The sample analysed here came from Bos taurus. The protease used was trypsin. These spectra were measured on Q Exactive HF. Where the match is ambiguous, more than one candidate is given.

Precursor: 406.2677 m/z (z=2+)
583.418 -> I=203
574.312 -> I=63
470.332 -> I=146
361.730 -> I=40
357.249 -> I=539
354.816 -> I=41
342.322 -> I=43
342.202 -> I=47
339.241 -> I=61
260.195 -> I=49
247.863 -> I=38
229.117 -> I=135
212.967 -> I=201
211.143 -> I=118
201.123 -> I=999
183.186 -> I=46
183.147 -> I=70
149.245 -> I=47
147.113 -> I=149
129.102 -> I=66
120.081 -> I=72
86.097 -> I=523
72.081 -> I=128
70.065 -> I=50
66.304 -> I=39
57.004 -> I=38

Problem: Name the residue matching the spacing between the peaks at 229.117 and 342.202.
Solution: Here the gap is 113.085, a match for leucine or isoleucine (L/I) with its residue mass of 113.084.

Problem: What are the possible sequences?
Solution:
#1 DILLPLK: 99%

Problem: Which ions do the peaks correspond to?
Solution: y1+ (147.113); y2+ (260.195); y3+ (357.249); y4+ (470.332); y5+ (583.418); b2+ (229.117); b3+ (342.202); y1-H2O+ (129.102); y3-H2O+ (339.241); a2+ (201.123); internal-LP-CO (183.147); internal-LP (211.143); imm(P) (70.065); imm(L/I) (86.097)

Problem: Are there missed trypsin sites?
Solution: Zero.